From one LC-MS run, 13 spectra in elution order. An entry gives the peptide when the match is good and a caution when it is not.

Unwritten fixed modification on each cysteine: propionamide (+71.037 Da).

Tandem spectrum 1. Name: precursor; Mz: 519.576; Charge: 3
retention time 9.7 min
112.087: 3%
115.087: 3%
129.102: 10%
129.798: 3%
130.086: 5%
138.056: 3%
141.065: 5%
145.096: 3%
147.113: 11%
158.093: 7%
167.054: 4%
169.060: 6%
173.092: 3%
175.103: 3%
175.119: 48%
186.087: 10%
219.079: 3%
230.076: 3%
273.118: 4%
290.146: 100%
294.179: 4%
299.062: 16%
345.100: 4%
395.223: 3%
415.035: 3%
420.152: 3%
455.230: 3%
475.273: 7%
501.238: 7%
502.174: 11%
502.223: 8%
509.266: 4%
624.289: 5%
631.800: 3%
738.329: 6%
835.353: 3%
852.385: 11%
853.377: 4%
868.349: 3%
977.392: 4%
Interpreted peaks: 852.39 [y7] | 147.11 [y1] | 129.10 [y1-H2O] | 502.22 [b5-NH3] | 501.24 [b5-H2O] | 738.33 [y6] | 624.29 [y5] | 130.09 [y1-NH3] | 294.18 [y2] | 509.27 [y4] | 835.35 [y7-NH3] | 395.22 [y3]
Assignment: GDFAKANNNDNTFK with an M+1 precursor
Certainty: 0.98

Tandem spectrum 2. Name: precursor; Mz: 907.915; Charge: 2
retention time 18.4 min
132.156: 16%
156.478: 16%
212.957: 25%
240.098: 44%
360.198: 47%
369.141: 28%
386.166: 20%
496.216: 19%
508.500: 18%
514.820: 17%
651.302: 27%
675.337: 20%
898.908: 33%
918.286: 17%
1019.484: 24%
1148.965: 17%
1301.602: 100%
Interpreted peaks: 1301.60 [y13] | 360.20 [y3] | 240.10 [b2-NH3] | 898.91 [precursor-H2O++] | 369.14 [b3-NH3] | 651.30 [y13++] | 1019.48 [y10] | 386.17 [b3] | 675.34 [y6] | 496.22 [b4-H2O]
Assignment: QQEQPGQGTADTVN[Deamidated]GQR
Certainty: 0.90

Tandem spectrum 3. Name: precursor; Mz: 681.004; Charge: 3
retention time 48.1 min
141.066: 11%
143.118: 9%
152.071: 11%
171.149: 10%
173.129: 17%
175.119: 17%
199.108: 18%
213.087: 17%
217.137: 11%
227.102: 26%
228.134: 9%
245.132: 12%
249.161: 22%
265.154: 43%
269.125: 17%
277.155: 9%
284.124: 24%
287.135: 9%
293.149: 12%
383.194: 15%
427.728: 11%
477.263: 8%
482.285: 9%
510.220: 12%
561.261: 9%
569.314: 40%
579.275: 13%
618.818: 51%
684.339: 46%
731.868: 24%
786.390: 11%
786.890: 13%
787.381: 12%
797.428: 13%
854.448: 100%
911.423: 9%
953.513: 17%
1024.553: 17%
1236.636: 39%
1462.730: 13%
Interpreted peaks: none made
Assignment: no peptide assigned

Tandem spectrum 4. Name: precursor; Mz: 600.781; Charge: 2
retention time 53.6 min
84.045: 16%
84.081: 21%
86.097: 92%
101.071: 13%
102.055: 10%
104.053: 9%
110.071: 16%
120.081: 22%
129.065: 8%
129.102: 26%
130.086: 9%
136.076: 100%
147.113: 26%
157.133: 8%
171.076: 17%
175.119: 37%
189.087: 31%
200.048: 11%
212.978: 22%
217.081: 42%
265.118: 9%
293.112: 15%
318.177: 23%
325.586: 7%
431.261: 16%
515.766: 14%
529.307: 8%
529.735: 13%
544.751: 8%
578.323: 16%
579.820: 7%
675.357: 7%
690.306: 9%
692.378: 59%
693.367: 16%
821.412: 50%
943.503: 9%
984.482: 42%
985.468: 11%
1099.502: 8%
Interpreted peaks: 136.08 [immonium Y] | 86.10 [immonium L/I] | 692.38 [y5] | 821.41 [y6] | 217.08 [b2] | 984.48 [y7] | 175.12 [y1] | 189.09 [a2] | 318.18 [y2] | 120.08 [immonium F] | 578.32 [y4] | 84.05 [immonium E-H2O] | 431.26 [y3] | 293.11 [internal YE] | 102.06 [immonium E] | 265.12 [internal YE-CO] | 1099.50 [y8]
Assignment: TDYENFIE[Methyl]R
Certainty: 0.90

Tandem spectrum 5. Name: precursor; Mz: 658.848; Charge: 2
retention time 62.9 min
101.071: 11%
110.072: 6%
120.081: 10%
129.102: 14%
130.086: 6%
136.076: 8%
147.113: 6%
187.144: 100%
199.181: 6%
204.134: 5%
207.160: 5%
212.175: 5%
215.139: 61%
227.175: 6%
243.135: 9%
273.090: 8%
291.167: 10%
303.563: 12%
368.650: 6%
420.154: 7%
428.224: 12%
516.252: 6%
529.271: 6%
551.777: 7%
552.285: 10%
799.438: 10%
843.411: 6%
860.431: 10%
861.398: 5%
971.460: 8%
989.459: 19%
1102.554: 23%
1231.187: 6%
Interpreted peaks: 187.14 [a2] | 215.14 [b2] | 1102.55 [y9] | 989.46 [y8] | 129.10 [y1-H2O] | 428.22 [y4] | 860.43 [y7] | 291.17 [y3] | 243.14 [internal LE] | 971.46 [y8-H2O] | 551.78 [y9++] | 843.41 [y7-NH3] | 147.11 [y1] | 110.07 [immonium H] | 130.09 [y1-NH3] | 529.27 [y5] | 199.18 [internal LL-CO] | 227.18 [internal LL] | 204.13 [y2]
Assignment: TLLEW[Dioxidation]LTHSGK
Certainty: 0.90

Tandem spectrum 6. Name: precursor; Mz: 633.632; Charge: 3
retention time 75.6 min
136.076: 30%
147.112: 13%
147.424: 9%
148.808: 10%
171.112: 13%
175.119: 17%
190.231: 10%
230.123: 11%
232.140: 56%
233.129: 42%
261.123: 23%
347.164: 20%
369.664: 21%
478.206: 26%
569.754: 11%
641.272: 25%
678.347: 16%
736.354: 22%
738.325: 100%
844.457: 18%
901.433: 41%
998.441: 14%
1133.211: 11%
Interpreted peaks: 738.33 [y6] | 232.14 [y2] | 233.13 [internal PY-CO] | 136.08 [immonium Y] | 478.21 [y4] | 641.27 [y5] | 261.12 [internal PY] | 369.66 [y6++] | 347.16 [y3] | 175.12 [y1] | 998.44 [y8]
Assignment: DKYFVTFPYPYMN[Deamidated]GR
Certainty: 0.99

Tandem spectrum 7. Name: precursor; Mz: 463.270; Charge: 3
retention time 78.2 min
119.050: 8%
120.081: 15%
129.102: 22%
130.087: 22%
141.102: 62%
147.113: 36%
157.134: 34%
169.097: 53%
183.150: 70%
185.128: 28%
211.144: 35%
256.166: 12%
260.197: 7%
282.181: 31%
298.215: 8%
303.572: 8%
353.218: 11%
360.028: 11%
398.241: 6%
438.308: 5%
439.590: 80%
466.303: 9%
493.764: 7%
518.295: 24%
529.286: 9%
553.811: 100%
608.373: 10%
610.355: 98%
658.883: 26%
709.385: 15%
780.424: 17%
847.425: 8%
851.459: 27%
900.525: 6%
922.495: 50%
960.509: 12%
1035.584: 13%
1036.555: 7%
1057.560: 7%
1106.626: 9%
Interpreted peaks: 553.81 [y11++] | 610.36 [y12++] | 439.59 [y13+++] | 183.15 [internal PL-CO] | 141.10 [a2] | 169.10 [b2] | 922.50 [y9] | 147.11 [y1] | 211.14 [internal PL] | 157.13 [internal LA-CO] | 282.18 [b3] | 185.13 [internal LA] | 851.46 [y8] | 658.88 [y13++] | 518.30 [y10++] | 130.09 [y1-NH3] | 129.10 [y1-H2O] | 780.42 [y7] | 709.39 [y6] | 1035.58 [y10] | 256.17 [internal AIA] | 353.22 [b4] | 608.37 [b7] | 466.30 [b5] | 1106.63 [y11] | 298.22 [internal LAI] | 1057.56 [b11] | 260.20 [y2] | 438.31 [a5]
Assignment: APLAIAAAVEQALK + a sodium ion in place of a proton (+21.982 Da) (site open)
Certainty: 0.90

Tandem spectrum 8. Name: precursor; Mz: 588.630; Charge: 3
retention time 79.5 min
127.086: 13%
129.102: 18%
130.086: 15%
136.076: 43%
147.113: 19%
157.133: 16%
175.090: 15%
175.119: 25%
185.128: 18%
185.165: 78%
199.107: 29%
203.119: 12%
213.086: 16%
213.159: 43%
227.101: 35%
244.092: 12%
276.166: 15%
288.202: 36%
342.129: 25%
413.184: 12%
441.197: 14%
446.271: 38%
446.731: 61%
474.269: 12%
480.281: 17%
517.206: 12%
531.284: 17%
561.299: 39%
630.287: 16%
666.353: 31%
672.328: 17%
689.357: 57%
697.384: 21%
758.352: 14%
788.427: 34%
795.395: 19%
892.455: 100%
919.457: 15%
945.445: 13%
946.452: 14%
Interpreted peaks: 892.46 [y7] | 446.73 [y7++] | 136.08 [immonium Y] | 666.35 [y5] | 147.11 [y1] | 795.40 [y6] | 129.10 [y1-H2O] | 480.28 [y4] | 630.29 [b6] | 175.09 [a2] | 130.09 [y1-NH3] | 758.35 [b8] | 517.21 [b5]
Assignment: AMQDALAGLPEWYGIK with an M+1 precursor
Certainty: 0.99

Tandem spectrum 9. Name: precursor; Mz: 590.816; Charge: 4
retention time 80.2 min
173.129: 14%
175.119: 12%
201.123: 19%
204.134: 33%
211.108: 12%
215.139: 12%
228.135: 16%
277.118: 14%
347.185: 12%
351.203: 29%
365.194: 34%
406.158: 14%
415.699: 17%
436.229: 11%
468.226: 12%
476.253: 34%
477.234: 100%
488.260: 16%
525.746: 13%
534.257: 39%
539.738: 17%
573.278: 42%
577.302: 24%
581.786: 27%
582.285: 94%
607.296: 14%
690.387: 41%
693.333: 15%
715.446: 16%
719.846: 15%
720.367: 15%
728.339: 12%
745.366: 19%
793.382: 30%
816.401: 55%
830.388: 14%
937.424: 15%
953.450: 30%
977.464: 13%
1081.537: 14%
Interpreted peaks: 690.39 [y6] | 476.25 [y4] | 577.30 [y5]
Assignment: GIYLHPELFSIDNGLLTPTMK with an M+1 precursor
Certainty: 0.55
Other possibilities: GIYLHPELFSIDN[Deamidated]GLLTPTMK, 0.05
The extra dalton could be deamidation or an isotope peak.

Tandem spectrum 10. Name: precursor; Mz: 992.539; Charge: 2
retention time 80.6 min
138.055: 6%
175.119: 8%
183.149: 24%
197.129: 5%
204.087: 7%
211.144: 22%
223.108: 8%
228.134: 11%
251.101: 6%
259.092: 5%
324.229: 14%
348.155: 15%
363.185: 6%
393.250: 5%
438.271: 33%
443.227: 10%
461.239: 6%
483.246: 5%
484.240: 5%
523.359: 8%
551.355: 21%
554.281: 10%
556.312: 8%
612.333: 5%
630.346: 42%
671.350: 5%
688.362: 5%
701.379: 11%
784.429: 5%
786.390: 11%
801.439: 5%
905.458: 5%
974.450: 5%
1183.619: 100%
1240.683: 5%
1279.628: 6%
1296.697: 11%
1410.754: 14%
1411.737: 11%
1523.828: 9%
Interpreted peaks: 1183.62 [y11] | 630.35 [y6] | 438.27 [internal PILN] | 183.15 [internal PI-CO] | 211.14 [internal PI] | 551.36 [internal PILNI] | 348.16 [b3] | 1410.75 [y13] | 324.23 [internal PIL] | 1296.70 [y12] | 228.13 [internal LN] | 701.38 [y7] | 443.23 [b4-H2O] | 554.28 [internal PE[Methyl]ELA] | 1523.83 [y14] | 556.31 [b5-H2O] | 223.11 [a2] | 251.10 [b2] | 461.24 [b4] | 363.19 [y3] | 612.33 [y6-H2O] | 197.13 [internal PV] | 484.24 [internal PVATD] | 801.44 [b7] | 688.36 [b6] | 483.25 [internal IPE[Methyl]E] | 784.43 [b7-NH3]
Assignment: SYPILNIPE[Methyl]ELAPVATDK
Certainty: 0.45
Other possibilities: SYPILNIPEE[Methyl]LAPVATDK, 0.45
The site of the modification is ambiguous.

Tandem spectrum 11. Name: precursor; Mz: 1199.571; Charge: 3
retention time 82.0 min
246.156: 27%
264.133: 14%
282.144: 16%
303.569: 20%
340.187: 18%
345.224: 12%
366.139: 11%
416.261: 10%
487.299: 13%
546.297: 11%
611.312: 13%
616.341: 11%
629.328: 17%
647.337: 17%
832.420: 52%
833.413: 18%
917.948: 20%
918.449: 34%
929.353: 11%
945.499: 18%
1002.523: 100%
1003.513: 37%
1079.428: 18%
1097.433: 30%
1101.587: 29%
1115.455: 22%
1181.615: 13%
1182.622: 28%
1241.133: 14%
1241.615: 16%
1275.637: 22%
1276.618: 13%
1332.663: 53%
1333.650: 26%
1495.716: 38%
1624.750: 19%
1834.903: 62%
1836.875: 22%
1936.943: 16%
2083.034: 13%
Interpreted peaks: 1002.52 [y10] | 1834.90 [y17] | 1332.66 [y13] | 832.42 [y8] | 1495.72 [y14] | 918.45 [y17++ M+1] | 1097.43 [b10-H2O] | 1101.59 [y11] | 246.16 [y2] | 1115.46 [b10] | 1275.64 [y12] | 917.95 [y17++] | 1624.75 [y15] | 945.50 [y9] | 340.19 [internal PLE] | 647.34 [internal PTTVFT] | 1241.13 [y23++] | 487.30 [y5] | 2083.03 [y19] | 345.22 [y3] | 929.35 [b8] | 616.34 [y6] | 416.26 [y4]
Assignment: TSDLM[Oxidation]DYSSVPTTVFTPLEYGCVGLSEEAAVAR with an M+1 precursor
Certainty: 0.99

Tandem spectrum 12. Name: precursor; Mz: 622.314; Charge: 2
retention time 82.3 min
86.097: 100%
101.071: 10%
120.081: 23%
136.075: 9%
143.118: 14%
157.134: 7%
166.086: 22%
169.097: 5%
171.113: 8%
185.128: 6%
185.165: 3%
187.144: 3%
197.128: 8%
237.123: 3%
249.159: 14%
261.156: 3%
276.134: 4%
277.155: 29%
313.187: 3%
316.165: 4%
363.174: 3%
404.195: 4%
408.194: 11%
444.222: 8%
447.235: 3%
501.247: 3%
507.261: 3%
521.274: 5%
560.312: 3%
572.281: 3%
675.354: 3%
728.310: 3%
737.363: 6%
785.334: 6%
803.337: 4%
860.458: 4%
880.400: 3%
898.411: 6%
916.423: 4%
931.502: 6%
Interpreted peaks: 86.10 [immonium L/I] | 277.16 [b2] | 120.08 [immonium F] | 166.09 [y1] | 249.16 [a2] | 408.19 [b3] | 101.07 [immonium Q] | 136.08 [immonium Y] | 197.13 [internal VP] | 444.22 [internal PAFQ] | 737.36 [y7] | 169.10 [internal PA] | 404.20 [y4-H2O] | 276.13 [y3-H2O] | 316.17 [internal PAF] | 507.26 [b4] | 572.28 [internal PAFQGA] | 237.12 [y2] | 675.35 [b6] | 501.25 [internal PAFQG]
Assignment: YLMVPAFQGAF
Certainty: 0.99

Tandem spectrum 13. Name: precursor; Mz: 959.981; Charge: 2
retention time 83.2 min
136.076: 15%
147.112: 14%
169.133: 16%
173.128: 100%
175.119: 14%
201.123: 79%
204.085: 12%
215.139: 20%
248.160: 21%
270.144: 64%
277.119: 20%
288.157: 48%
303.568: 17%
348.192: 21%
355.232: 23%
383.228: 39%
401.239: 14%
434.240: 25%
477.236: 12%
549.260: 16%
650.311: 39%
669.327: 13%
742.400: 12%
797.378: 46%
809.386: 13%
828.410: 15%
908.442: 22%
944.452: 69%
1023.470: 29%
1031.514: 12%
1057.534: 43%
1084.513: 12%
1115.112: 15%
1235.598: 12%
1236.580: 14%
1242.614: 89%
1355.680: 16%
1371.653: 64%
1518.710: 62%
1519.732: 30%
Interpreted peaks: 173.13 [a2] | 1242.61 [y10] | 201.12 [b2] | 944.45 [y7] | 270.14 [b3-H2O] | 1371.65 [y11] | 1518.71 [y12] | 288.16 [b3] | 797.38 [y6] | 1057.53 [y8] | 383.23 [b4-H2O] | 650.31 [y5] | 434.24 [y3] | 248.16 [y2] | 348.19 [internal SLF] | 277.12 [internal FE] | 549.26 [y4] | 147.11 [y1] | 401.24 [b4] | 477.24 [internal SLFE]
Assignment: SISLFEGQLFFTDWTK
Certainty: 0.99

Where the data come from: Species: Bos taurus. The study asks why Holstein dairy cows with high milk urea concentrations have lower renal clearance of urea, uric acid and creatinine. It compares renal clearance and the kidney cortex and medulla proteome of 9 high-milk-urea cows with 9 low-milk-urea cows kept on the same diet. Recorded for this sample: strain: German Holstein; material: kidney cortex and medulla; medium: total mixed ration, 15% crude protein. Protease: trypsin. Instrument | Q Exactive HF.